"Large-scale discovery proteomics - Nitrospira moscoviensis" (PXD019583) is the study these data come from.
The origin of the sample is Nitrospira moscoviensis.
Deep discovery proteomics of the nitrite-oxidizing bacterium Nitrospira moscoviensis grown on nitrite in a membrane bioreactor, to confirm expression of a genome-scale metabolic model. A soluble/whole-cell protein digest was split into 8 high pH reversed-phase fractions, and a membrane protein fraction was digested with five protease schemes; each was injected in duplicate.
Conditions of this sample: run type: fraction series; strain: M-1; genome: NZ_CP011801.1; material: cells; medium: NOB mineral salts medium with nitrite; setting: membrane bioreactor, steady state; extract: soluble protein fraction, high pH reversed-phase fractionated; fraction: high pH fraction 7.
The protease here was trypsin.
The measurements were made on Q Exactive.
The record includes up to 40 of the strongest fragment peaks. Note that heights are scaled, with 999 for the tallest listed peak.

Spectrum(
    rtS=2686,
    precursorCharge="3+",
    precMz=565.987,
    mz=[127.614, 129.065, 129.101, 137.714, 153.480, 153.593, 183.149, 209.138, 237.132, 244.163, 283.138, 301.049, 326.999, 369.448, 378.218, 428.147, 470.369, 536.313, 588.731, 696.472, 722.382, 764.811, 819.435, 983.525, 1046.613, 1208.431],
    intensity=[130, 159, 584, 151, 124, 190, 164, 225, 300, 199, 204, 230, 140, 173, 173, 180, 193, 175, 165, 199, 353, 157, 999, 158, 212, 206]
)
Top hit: AGATIHVVKPGETLFR 0.90
Chemical formula: C77H126N22O21
Theoretical neutral mass: 1694.9468 Da
Bond coverage: 5 of 15
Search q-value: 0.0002
Protein's organism: Nitrospira moscoviensis
Observed mass: 1694.939 Da
Residues the ladder does not order: A1-G2, A3-V7, V8-K9, G11-E12, T13-R16
Identified fragments:
ion	m/z
b2	129.065
b4-H2O	283.138
y4	536.313
y6	722.382
y7	819.435
y9	1046.613